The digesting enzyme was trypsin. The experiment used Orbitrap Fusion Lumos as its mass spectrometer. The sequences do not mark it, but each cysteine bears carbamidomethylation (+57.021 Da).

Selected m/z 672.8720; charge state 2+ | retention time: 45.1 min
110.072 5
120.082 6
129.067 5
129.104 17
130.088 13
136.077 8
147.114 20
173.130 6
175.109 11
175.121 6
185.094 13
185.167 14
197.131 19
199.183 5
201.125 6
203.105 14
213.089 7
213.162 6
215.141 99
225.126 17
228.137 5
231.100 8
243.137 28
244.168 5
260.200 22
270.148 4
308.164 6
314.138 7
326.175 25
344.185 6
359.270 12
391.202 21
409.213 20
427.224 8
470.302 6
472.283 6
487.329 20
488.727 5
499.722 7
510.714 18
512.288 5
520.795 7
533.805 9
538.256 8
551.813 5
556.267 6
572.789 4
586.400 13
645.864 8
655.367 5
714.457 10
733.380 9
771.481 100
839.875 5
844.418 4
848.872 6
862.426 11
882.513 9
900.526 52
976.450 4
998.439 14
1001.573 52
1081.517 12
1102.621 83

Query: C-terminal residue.
Lysine, i.e. K.

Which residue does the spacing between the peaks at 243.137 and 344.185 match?
Observed 101.048, residue mass 101.048, matched to threonine (T).

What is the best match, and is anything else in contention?
EITTEGQVQVLK
Confidence: high

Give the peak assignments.
147.114 is y1; 260.200 is y2; 359.270 is y3; 487.329 is y4; 586.400 is y5; 714.457 is y6; 771.481 is y7; 900.526 is y8; 1001.573 is y9; 1102.621 is y10; 551.813 is y10^2; 243.137 is b2; 344.185 is b3; 129.104 is y1-H2O; 130.088 is y1-NH3; 470.302 is y4-NH3; 882.513 is y8-H2O; 225.126 is b2-H2O; 326.175 is b3-H2O; 427.224 is b4-H2O; 556.267 is b5-H2O; 215.141 is a2; 175.109 is int TT-CO; 185.094 is int TT-H2O; 185.167 is int VL-CO; 203.105 is int TT; 213.089 is int TE-H2O; 213.162 is int VL; 228.137 is int QV; 231.100 is int TE

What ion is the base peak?
The signal at m/z 771.481 corresponds to y7, namely the last 7 residues (GQVQVLK), charge 1+.

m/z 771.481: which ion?
mz=771.481; ion=y7; description=the last 7 residues (GQVQVLK), charge 1+